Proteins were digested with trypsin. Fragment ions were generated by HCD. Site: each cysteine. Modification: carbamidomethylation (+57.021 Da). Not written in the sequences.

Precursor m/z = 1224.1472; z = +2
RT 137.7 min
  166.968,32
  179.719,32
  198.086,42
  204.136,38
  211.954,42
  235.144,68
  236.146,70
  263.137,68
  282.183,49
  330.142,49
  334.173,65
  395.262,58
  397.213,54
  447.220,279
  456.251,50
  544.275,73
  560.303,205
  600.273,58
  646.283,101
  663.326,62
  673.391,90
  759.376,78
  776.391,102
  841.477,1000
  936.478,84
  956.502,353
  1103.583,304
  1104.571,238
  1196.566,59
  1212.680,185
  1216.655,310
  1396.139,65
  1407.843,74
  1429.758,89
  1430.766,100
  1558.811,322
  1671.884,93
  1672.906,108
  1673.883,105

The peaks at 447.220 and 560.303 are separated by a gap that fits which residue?
The match is leucine or isoleucine (L/I): gap 113.083, residue mass 113.084.

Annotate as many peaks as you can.
ion	m/z
y2	204.136
a2	235.144
b2	263.137
PAL internal	282.183
TNN internal	330.142
b3	334.173
PALI internal	395.262
y4	447.220
y5	560.303
b6-NH3	646.283
y6	673.391
b7-NH3	759.376
b7	776.391
y8	841.477
y9	956.502
y10	1103.583
y11	1216.655
y13	1429.758
y13 isotope	1430.766
y14	1558.811
y15	1671.884

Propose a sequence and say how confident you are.
#1 YVATNNLIENVIFDPALINEGK | confident, 99%

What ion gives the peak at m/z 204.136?
What appears at m/z 204.136 is y2, namely the last 2 residues (GK), charge 1+.